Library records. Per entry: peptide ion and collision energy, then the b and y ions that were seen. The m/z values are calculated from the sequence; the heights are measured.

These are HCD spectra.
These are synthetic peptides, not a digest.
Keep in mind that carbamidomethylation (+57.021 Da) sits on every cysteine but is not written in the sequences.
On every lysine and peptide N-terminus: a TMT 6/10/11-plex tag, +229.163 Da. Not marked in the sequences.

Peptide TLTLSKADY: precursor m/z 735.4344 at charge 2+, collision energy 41
182.08 90 y1
331.22 999 b1
444.30 480 b2
545.35 639 b3
551.87 250 b6++
587.38 170 b7++
644.90 729 b8++
658.43 290 b4
725.40 160 y4
745.47 200 b5
812.44 350 y5
925.52 130 y6
1026.57 150 y7
1139.65 100 y8

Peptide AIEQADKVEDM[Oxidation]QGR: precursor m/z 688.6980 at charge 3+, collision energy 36
175.12 441 y1
232.14 162 y2
301.21 852 b1
360.20 206 y3
414.29 485 b2
507.23 470 y4
543.33 514 b3
604.32 397 y8++
607.86 514 b7++
622.26 59 y5
657.40 323 b8++
661.83 29 y9++
671.39 191 b4
697.35 15 y10++
721.92 309 b9++
742.43 103 b5
751.30 29 y6
761.38 29 y11++
779.43 999 b10++
825.90 29 y12++
852.95 44 b11++
857.46 529 b6
882.44 44 y13++
916.98 15 b12++
945.49 88 b13++

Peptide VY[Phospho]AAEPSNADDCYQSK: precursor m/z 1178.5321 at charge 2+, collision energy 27
329.24 190 b1
376.28 120 y1
463.31 170 y2
572.27 110 b2
591.37 70 y3
643.31 110 b3
714.34 190 b4
754.43 40 y4
757.34 40 y11++
843.39 999 b5
914.46 310 y5
1014.42 20 y15++
1029.49 270 y6
1141.51 40 b8
1144.51 80 y7
1212.55 50 b9
1215.55 70 y8
1327.58 210 b10
1329.59 40 y9
1442.60 210 b11
1513.68 619 y11
1642.72 80 y12
1713.76 50 y13
1784.80 30 y14
1893.76 20 b14